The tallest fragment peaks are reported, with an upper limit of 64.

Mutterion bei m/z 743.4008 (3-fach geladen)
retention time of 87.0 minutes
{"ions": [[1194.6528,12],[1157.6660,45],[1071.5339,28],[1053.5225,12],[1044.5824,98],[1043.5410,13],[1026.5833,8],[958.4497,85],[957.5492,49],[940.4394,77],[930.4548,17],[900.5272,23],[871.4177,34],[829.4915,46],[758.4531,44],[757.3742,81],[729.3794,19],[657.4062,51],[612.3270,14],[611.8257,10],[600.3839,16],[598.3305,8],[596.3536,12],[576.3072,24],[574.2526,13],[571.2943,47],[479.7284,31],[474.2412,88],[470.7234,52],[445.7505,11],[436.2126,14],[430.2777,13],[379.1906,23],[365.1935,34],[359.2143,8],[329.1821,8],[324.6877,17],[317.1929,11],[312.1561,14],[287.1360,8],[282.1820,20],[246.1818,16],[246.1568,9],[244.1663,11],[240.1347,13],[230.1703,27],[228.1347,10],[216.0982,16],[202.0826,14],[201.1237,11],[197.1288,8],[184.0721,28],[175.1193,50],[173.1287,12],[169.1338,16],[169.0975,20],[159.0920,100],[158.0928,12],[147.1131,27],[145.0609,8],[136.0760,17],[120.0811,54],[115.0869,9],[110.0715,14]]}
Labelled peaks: 145.06 -> internal SG, 158.09 -> y1-NH3, 159.09 -> imm W, 173.13 -> internal SI-CO, 175.12 -> y1, 184.07 -> internal NS-H2O, 201.12 -> internal SI, 202.08 -> internal NS, 216.10 -> internal SGA, 228.13 -> internal GGI, 230.17 -> cleaved tag, 246.16 -> y2, 287.14 -> internal SGAA, 317.19 -> y3, 329.18 -> internal ISGA, 359.21 -> b1, 430.28 -> y4, 474.24 -> b2, 571.29 -> b3, 600.38 -> y6, 657.41 -> y7, 729.38 -> a4, 757.37 -> b4, 758.45 -> y8, 829.49 -> y9, 871.42 -> b5, 900.53 -> y10, 930.45 -> a6, 940.44 -> b6-H2O, 957.55 -> y11, 958.45 -> b6, 1043.54 -> a7, 1044.58 -> y12, 1053.52 -> b7-H2O, 1071.53 -> b7, 1157.67 -> y13
Suggested sequence: [+229.1629]-EDPWNSIISGAATGGILAAR
Est. probability: 0.99
Formula: C95[13C]4H159N26[15N]O31
Mass error: +0.3 ppm
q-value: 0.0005

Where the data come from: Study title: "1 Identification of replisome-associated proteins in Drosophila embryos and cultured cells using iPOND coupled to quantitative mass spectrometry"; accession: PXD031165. Organism of origin: Drosophila melanogaster. Sample details: extract: iPOND streptavidin pull-down of EdU-labelled nascent chromatin; multiplexed conditions: EdU pulse and thymidine chase replicates. Proteins were digested with trypsin. MS/MS fragmentation: HCD.